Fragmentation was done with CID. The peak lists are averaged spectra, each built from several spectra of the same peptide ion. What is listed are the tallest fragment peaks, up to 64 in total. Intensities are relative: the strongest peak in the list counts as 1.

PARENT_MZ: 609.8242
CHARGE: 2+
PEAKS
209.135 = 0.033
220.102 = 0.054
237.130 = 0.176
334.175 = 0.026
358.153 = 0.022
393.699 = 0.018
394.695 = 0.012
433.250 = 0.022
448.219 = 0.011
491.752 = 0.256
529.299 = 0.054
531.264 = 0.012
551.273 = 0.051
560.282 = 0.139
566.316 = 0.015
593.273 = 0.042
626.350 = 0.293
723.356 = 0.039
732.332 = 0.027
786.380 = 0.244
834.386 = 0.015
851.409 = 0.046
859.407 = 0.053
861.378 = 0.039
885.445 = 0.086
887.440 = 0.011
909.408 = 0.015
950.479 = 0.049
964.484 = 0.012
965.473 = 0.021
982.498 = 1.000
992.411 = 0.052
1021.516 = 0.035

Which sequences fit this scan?
VHPVC(cam)PPSLGR
Match confidence: almost certain, 99%

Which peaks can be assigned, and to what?
y5 = 529.299, y6 = 626.350, y7 = 786.380, y7++ = 393.699, y8 = 885.445, y9 = 982.498, y9++ = 491.752, y10++ = 560.282, b2 = 237.130, b4 = 433.250, b5 = 593.273, y9-H2O = 964.484, y9-NH3 = 965.473, y10-H2O++ = 551.273, a2 = 209.135

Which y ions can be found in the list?
y5, y6, y7, y8, y9 and y10.

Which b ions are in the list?
b2, b4 and b5.